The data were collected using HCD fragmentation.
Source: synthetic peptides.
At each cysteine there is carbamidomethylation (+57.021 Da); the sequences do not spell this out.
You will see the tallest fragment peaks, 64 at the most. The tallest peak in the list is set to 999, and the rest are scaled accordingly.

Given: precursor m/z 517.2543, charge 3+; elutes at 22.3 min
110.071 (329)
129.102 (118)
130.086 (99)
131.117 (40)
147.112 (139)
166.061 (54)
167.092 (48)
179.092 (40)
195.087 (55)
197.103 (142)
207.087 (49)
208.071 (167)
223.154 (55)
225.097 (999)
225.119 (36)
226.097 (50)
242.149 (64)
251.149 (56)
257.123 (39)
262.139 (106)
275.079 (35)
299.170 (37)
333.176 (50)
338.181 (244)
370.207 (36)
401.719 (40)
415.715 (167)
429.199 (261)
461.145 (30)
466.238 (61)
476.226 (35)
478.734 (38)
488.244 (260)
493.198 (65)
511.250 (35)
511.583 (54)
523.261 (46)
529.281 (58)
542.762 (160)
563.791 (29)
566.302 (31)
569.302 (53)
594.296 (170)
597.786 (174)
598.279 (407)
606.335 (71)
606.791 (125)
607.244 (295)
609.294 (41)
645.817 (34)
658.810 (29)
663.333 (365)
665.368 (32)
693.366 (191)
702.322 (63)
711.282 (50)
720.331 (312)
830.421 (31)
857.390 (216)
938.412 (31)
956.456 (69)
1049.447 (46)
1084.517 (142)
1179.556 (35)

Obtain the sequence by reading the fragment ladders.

Converting the precursor at m/z 517.2543 (3+) to neutral mass gives 1548.741 Da.

y series, C-terminal residue first, counted from water plus a proton (19.018):
y1 147.112: +128.094 = K
y2 262.139: +115.027 = D
y3 333.176: +71.037 = A
y5 607.244: +274.068 = possibly C(+57.02) + N (order not shown)
y6 720.331: +113.087 = L/I
y7 857.390: +137.059 = H
y8 956.456: +99.066 = V
y(n) 1084.517: +128.061 = possibly Q, or A + G (order not shown)
The whole peptide (MH+) lies 465.23 above the last y ion, matching a gap (residues unknown)

b-ion series, N-terminus onward, starting at 1.007 (a proton):
b2 225.097: +224.090 = possibly H + S (order not shown)
b3 338.181: +113.084 = L/I
b4 466.238: +128.057 = Q
b5 523.261: +57.023 = G
b6 594.296: +71.035 = A
b7 693.366: +99.070 = V
b8 830.421: +137.055 = H

Reading, N- to C-terminus: <gap 224.090>LQGAVHL<gap 274.068>ADK (unresolved stretches are given as masses). Each L may be isoleucine.

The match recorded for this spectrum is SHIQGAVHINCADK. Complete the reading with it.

SH accounts for the 224.090 gap (calc. 224.091).
NC[+57.0215] accounts for the 274.068 gap (calc. 274.074).
Total: 1548.747 Da calculated, 1548.741 Da from the precursor.

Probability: 0.99
Matched peaks: 110.071 [imm(H)], 129.102 [y1-H2O], 130.086 [y1-NH3], 147.112 [y1], 167.092 [y3++], 197.103 [a2], 207.087 [b2-H2O], 223.154 [internal HI-CO], 225.097 [b2], 242.149 [internal IQ], 251.149 [internal HI], 257.123 [internal QGA], 262.139 [y2], 275.079 [internal NC], 299.170 [internal IQG], 333.176 [y3], 338.181 [b3], 370.207 [internal IQGA], 415.715 [b8++], 429.199 [y7++], 461.145 [internal NCAD], 466.238 [b4], 478.734 [y8++], 488.244 [y13+++], 511.250 [parent-H2O+++], 511.583 [parent-NH3+++], 523.261 [b5], 529.281 [b10++], 542.762 [y10++], 566.302 [a6], 594.296 [b6], 597.786 [y11-H2O++], 598.279 [y11-NH3++], 606.791 [y11++], 607.244 [y5], 609.294 [b11++], 663.333 [y12++], 665.368 [a7], 693.366 [b7], 702.322 [b13++], 720.331 [y6], 830.421 [b8], 857.390 [y7], 956.456 [y8], 1084.517 [y10]